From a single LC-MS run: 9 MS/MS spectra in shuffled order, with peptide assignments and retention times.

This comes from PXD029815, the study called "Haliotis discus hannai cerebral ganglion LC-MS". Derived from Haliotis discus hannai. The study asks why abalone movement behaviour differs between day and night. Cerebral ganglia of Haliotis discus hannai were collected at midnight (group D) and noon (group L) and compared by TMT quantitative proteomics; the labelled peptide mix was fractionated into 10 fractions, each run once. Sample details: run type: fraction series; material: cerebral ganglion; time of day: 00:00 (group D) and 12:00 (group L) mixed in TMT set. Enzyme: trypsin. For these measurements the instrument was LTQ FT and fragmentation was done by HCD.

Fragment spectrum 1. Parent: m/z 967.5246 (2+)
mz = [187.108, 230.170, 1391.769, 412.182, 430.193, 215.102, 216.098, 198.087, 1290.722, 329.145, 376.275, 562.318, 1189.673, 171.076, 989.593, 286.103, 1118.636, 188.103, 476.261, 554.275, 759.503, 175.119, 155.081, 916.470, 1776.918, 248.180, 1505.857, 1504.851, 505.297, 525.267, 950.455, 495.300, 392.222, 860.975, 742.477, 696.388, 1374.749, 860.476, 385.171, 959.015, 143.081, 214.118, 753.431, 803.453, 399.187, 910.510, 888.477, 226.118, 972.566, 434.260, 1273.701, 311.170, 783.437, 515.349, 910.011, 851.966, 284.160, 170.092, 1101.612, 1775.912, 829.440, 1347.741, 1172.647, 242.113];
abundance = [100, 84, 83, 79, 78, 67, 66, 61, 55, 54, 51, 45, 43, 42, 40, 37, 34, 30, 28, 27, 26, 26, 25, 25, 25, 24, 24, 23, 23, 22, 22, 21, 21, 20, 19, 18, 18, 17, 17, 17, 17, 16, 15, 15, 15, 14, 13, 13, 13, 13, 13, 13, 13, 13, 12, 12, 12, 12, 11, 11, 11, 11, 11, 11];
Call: DVNTLTTAETENLRK(tmt) (0.99)
Fragment annotation: 187.108 = a(2) | 188.103 = int NT-CO | 198.087 = int NT-H2O | 214.118 = int VN | 215.102 = b(2) | 216.098 = int NT | 230.170 = whole tag | 329.145 = b(3) | 376.275 = y(1) | 412.182 = b(4)-H2O | 430.193 = b(4) | 515.349 = y(2)-NH3 | 525.267 = b(5)-H2O | 696.388 = y(10)^2 | 742.477 = y(4)-NH3 | 759.503 = y(4) | 803.453 = y(12)^2 | 851.966 = y(13)-NH3^2 | 860.476 = y(13)^2 | 860.975 = y(13)^2 M+1 | 910.011 = y(14)^2 | 910.510 = y(14)^2 M+1 | 959.015 = precursor-NH3^2 | 972.566 = y(6)-NH3 | 989.593 = y(6) | 1101.612 = y(7)-NH3 | 1118.636 = y(7) | 1172.647 = y(8)-NH3 | 1189.673 = y(8) | 1273.701 = y(9)-NH3 | 1290.722 = y(9) | 1374.749 = y(10)-NH3 | 1391.769 = y(10) | 1504.851 = y(11) | 1505.857 = y(11) M+1
RT (min): 34.8

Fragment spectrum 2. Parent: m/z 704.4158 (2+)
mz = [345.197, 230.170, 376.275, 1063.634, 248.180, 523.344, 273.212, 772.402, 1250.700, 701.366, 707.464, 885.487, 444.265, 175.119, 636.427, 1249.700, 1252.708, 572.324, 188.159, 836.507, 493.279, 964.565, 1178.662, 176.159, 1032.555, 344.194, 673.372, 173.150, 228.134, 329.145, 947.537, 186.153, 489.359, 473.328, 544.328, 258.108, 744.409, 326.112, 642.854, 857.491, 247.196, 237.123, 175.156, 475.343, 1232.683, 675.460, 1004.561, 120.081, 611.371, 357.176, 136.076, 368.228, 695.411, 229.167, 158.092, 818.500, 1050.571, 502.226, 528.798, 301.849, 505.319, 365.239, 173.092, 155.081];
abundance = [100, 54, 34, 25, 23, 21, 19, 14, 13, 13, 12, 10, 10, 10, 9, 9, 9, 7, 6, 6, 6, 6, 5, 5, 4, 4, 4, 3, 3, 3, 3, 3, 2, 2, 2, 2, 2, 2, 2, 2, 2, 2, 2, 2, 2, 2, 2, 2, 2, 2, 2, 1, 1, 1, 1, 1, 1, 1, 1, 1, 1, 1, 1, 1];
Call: (tmt)-N(deam)VQEALFK(tmt) (0.99)
Fragment annotation: 120.081 = immonium F | 228.134 = int VQ | 230.170 = whole tag | 258.108 = int QE | 329.145 = int QEA | 345.197 = b(1) | 357.176 = int VQE | 376.275 = y(1) | 444.265 = b(2) | 523.344 = y(2) | 544.328 = a(3) | 572.324 = b(3) | 636.427 = y(3) | 673.372 = a(4) | 695.411 = precursor-H2O^2 | 701.366 = b(4) | 707.464 = y(4) | 744.409 = a(5) | 772.402 = b(5) | 818.500 = y(5)-H2O | 836.507 = y(5) | 857.491 = a(6) | 885.487 = b(6) | 947.537 = y(6)-NH3 | 964.565 = y(6) | 1004.561 = a(7) | 1032.555 = b(7) | 1063.634 = y(7)
RT (min): 57.8

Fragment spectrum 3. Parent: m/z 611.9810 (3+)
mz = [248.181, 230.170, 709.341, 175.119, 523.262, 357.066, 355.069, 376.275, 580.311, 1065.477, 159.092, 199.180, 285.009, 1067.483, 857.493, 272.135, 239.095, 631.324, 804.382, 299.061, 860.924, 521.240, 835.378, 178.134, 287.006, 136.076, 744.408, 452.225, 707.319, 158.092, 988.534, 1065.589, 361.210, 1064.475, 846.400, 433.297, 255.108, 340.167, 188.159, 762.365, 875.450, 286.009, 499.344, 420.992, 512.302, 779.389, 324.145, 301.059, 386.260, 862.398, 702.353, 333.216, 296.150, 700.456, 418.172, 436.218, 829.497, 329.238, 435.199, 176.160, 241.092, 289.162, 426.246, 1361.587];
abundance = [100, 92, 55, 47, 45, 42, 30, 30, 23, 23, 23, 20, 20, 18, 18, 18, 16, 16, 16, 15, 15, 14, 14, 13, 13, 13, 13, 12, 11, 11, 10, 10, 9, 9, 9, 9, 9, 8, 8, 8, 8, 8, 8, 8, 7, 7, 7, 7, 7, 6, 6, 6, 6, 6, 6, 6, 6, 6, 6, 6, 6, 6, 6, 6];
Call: (tmt)-ILGGSAEMHWAYNR (0.99)
Fragment annotation: 136.076 = immonium Y | 158.092 = y(1)-NH3 | 159.092 = immonium W | 175.119 = y(1) | 230.170 = whole tag | 272.135 = y(2)-NH3 | 289.162 = y(2) | 435.199 = y(3)-NH3 | 452.225 = y(3) | 523.262 = y(4) | 709.341 = y(5) | 829.497 = a(7) | 846.400 = y(6) | 857.493 = b(7) | 988.534 = b(8)
RT (min): 36.6

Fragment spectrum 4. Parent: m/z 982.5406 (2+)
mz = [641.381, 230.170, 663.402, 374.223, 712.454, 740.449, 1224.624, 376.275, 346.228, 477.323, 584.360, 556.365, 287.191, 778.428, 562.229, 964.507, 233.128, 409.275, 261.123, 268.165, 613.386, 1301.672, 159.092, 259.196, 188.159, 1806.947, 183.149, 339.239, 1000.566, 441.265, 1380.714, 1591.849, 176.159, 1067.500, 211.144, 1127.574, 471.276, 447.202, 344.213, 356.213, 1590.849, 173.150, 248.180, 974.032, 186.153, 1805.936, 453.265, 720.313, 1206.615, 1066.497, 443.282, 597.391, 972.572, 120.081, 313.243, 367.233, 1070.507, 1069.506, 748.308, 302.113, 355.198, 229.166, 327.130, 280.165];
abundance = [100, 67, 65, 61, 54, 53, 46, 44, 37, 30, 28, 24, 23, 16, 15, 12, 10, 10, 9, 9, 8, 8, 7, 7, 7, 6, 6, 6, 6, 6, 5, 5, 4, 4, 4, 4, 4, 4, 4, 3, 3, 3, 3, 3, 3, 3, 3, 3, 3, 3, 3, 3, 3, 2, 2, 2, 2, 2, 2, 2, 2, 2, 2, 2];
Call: (tmt)-GSPIGVPYWDWTK(tmt) (0.99)
Fragment annotation: 159.092 = immonium W | 183.149 = int PI-CO | 211.144 = int PI | 230.170 = whole tag | 233.128 = int PY-CO | 259.196 = a(1) | 261.123 = int PY | 268.165 = int PIG | 287.191 = b(1) | 302.113 = int WD | 346.228 = a(2) | 355.198 = int SPIG | 356.213 = b(2)-H2O | 367.233 = int PIGV | 374.223 = b(2) | 376.275 = y(1) | 443.282 = a(3) | 447.202 = int PYW | 453.265 = b(3)-H2O | 471.276 = b(3) | 477.323 = y(2) | 556.365 = a(4) | 562.229 = int PYWD | 584.360 = b(4) | 613.386 = a(5) | 641.381 = b(5) | 663.402 = y(3) | 712.454 = a(6) | 740.449 = b(6) | 748.308 = int PYWDW | 778.428 = y(4) | 964.507 = y(5) | 972.572 = a(8) | 974.032 = precursor-NH3^2 | 1000.566 = b(8) | 1127.574 = y(6) | 1206.615 = y(7)-H2O | 1224.624 = y(7) | 1301.672 = b(10) | 1380.714 = y(9) | 1590.849 = y(11) | 1591.849 = y(11) M+1
RT (min): 83.9

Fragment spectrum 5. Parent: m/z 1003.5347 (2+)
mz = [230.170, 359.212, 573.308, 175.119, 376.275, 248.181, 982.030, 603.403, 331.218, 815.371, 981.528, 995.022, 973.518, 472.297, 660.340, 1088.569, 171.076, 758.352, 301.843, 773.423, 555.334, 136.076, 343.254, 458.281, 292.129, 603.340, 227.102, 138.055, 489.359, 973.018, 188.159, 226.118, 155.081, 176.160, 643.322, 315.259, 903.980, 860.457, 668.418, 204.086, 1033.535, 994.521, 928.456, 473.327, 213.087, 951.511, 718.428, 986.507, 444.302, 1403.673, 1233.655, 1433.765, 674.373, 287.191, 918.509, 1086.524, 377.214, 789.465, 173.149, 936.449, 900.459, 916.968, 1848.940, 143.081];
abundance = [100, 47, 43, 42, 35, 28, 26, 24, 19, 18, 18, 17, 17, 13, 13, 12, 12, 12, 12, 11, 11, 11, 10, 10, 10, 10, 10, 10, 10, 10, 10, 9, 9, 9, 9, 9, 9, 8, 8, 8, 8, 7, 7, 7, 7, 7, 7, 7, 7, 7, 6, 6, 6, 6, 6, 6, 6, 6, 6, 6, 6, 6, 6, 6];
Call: (tmt)-EVDSLSLDEAN(deam)NLK(tmt) (0.99)
Fragment annotation: 230.170 = whole tag | 331.218 = a(1) | 359.212 = b(1) | 376.275 = y(1) | 458.281 = b(2) | 489.359 = y(2) | 573.308 = b(3) | 603.403 = y(3) | 660.340 = b(4) | 718.428 = y(4) | 773.423 = b(5) | 789.465 = y(5) | 860.457 = b(6) | 918.509 = y(6) | 995.022 = precursor-NH3^2 | 1033.535 = y(7) | 1088.569 = b(8) | 1233.655 = y(9) | 1403.673 = b(11) | 1433.765 = y(11)
RT (min): 59.2

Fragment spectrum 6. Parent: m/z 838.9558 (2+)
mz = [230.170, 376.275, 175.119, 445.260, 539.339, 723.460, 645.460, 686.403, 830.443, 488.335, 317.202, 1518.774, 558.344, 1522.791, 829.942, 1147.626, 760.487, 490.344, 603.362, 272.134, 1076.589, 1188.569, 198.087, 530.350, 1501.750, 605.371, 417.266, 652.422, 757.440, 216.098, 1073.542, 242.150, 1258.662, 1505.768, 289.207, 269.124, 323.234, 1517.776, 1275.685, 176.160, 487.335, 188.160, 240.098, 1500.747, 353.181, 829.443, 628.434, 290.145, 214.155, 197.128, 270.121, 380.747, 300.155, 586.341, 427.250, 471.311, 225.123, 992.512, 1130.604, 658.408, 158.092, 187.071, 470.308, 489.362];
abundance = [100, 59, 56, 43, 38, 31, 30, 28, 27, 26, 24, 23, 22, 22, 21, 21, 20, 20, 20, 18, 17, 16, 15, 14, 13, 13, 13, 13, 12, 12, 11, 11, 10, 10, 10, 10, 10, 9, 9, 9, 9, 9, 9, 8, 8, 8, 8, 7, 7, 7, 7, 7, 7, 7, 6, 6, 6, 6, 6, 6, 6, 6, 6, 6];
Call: (tmt)-SQLQASNDDLK(tmt) (0.90)
Fragment annotation: 230.170 = whole tag | 289.207 = a(1) | 317.202 = b(1) | 376.275 = y(1) | 417.266 = a(2) | 427.250 = b(2)-H2O | 445.260 = b(2) | 489.362 = y(2) | 530.350 = a(3) | 558.344 = b(3) | 658.408 = a(4) | 686.403 = b(4) | 757.440 = b(5) | 830.443 = precursor-NH3^2 | 1073.542 = b(8) | 1188.569 = b(9)
RT (min): 15.9

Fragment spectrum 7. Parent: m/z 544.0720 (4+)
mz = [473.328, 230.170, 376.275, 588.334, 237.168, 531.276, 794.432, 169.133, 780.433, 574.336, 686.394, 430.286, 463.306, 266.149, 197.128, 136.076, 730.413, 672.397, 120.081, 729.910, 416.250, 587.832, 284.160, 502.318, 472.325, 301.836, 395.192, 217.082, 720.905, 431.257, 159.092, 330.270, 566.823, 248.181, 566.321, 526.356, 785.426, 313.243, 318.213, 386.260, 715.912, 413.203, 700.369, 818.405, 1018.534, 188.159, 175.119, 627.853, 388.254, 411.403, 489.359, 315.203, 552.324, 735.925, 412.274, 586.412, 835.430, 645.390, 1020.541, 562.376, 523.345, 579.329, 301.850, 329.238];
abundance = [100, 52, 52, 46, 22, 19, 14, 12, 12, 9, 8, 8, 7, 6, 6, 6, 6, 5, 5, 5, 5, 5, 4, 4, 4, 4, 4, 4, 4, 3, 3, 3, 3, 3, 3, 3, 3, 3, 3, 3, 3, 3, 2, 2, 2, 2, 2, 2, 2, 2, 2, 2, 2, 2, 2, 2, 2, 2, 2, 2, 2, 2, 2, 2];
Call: (tmt)-WDWTK(tmt)PVSELPK(tmt) (0.99)
Fragment annotation: 159.092 = immonium W | 169.133 = int PV-CO | 197.128 = int PV | 217.082 = int SE | 230.170 = whole tag | 237.168 = y(2)^2 | 266.149 = int PVS-H2O | 284.160 = int PVS | 376.275 = y(1) | 388.254 = a(1) | 413.203 = int PVSE | 416.250 = b(1) | 473.328 = y(2) | 531.276 = b(2) | 579.329 = b(5)-H2O^2 | 586.412 = y(3) | 588.334 = b(5)^2 | 627.853 = b(6)-H2O^2 | 645.390 = int WTK(tmt) | 686.394 = b(7)^2 | 720.905 = b(8)-H2O^2 | 729.910 = b(8)^2 | 730.413 = b(8)^2 M+1 | 785.426 = b(9)-H2O^2 | 794.432 = b(9)^2 | 818.405 = b(4)
RT (min): 73.8

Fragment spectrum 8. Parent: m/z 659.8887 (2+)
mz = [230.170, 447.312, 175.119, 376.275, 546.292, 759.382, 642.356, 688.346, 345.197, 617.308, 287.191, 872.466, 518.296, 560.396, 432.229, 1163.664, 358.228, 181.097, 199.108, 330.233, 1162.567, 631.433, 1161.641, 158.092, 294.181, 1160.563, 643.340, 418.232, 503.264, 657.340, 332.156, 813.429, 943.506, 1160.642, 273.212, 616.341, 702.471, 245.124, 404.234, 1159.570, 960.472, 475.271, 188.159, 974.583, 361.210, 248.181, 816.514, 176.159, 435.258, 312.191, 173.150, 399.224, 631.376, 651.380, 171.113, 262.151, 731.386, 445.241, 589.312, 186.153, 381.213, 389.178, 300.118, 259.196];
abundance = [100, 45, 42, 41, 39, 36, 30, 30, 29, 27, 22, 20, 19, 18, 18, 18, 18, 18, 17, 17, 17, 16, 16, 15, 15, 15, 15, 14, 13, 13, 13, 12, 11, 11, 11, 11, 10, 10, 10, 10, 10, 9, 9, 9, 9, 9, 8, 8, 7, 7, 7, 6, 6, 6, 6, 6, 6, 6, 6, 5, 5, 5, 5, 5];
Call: (tmt)-DSANAALAK(tmt) (0.99)
Fragment annotation: 230.170 = whole tag | 345.197 = b(1) | 376.275 = y(1) | 404.234 = a(2) | 432.229 = b(2) | 447.312 = y(2) | 475.271 = a(3) | 503.264 = b(3) | 560.396 = y(3) | 589.312 = a(4) | 617.308 = b(4) | 631.433 = y(4) | 651.380 = precursor-NH3^2 | 688.346 = b(5) | 702.471 = y(5) | 731.386 = a(6) | 759.382 = b(6) | 816.514 = y(6) | 872.466 = b(7) | 943.506 = b(8) | 974.583 = y(8)
RT (min): 18.1

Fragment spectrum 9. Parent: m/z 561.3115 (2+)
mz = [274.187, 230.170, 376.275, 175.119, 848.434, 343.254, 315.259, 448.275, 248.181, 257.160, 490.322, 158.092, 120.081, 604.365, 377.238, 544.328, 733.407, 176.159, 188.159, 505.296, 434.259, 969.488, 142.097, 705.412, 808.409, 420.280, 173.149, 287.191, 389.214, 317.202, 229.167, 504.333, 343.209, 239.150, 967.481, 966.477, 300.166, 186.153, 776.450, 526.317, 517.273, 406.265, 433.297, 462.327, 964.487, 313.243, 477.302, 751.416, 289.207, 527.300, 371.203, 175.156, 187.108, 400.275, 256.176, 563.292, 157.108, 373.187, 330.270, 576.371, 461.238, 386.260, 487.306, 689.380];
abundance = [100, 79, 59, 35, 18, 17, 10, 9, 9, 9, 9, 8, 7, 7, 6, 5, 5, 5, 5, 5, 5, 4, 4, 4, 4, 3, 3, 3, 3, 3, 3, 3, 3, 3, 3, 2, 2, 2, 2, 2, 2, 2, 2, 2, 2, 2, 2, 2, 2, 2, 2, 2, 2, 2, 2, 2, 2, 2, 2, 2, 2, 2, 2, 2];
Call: (tmt)-LFNEN(deam)VR (0.99)
Fragment annotation: 120.081 = immonium F | 157.108 = y(1)-H2O | 158.092 = y(1)-NH3 | 175.119 = y(1) | 230.170 = whole tag | 256.176 = y(2)-H2O | 257.160 = y(2)-NH3 | 274.187 = y(2) | 315.259 = a(1) | 343.254 = b(1) | 371.203 = y(3)-H2O | 389.214 = y(3) | 462.327 = a(2) | 490.322 = b(2) | 576.371 = a(3) | 604.365 = b(3) | 705.412 = a(4) | 733.407 = b(4) | 848.434 = b(5)
RT (min): 41.0